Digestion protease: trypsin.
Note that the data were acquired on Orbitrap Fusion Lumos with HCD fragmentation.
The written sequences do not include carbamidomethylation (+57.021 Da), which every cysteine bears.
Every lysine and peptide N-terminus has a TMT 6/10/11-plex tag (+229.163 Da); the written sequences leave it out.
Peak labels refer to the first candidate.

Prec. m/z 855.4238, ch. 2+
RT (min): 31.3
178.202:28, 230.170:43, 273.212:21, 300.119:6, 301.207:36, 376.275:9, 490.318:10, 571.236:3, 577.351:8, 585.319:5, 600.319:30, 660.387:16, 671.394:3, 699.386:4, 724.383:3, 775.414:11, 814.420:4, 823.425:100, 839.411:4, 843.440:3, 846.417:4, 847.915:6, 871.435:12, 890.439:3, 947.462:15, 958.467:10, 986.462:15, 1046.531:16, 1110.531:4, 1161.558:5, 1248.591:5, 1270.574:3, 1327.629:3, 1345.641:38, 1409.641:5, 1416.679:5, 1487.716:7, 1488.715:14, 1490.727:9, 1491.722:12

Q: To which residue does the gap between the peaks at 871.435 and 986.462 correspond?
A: Observed difference: 115.027. Matching residue: aspartate (D). Residue mass: 115.027.

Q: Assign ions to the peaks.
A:
- 376.275: y1
- 490.318: y2
- 577.351: y3
- 724.383: y4
- 839.411: y5
- 1110.531: y8
- 1409.641: y11
- 301.207: b1
- 600.319: b4
- 699.386: b5
- 871.435: b7
- 986.462: b8
- 660.387: y4-CH4SO
- 775.414: y5-CH4SO
- 890.439: y6-CH4SO
- 947.462: y7-CH4SO
- 1046.531: y8-CH4SO
- 1161.558: y9-CH4SO
- 1248.591: y10-CH4SO
- 1345.641: y11-CH4SO
- 1270.574: b11-CH4SO
- 273.212: a1
- 671.394: a5
- 843.440: a7
- 958.467: a8
- 823.425: precursor-CH4SO 2+
- 846.417: precursor-H2O 2+
- 300.119: internal-PSD
- 571.236: internal-PSDVGD
- 230.170: tag ion

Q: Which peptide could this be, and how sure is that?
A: APSDVGDDM[Oxidation]SNK, 99%

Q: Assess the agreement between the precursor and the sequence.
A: Since the calculated m/z is 855.4245, the error works out to -0.8 ppm.

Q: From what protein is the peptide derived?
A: Syndecan-4 (Sdc4, O35988), residues 117 to 128.

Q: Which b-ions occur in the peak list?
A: b1, b4, b5, b7 and b8.